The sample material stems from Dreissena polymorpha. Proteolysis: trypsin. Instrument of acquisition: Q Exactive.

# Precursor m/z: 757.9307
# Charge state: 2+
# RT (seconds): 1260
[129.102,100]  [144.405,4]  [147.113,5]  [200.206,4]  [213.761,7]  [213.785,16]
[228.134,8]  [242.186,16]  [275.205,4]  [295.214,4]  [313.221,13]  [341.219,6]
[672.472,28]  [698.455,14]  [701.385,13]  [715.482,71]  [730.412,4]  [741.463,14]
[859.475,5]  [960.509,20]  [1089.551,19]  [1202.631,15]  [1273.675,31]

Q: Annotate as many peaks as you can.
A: [(147.11, "y1 +K"), (275.21, "y2 +K"), (730.41, "y6"), (859.48, "y7 +E"), (960.51, "y8 +T"), (1089.55, "y9 +E"), (1202.63, "y10 +L"), (1273.68, "y11 +A"), (701.39, "y12²⁺ +K"), (242.19, "b2 +LK"), (313.22, "b3 +A"), (129.10, "y1-H2O"), (295.21, "b3-H2O")]

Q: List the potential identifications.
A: LKALETENNNLKK
Estimated confidence: high, 99%

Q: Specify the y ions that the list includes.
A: y1, y2, y6, y7, y8, y9, y10, y11 and y12.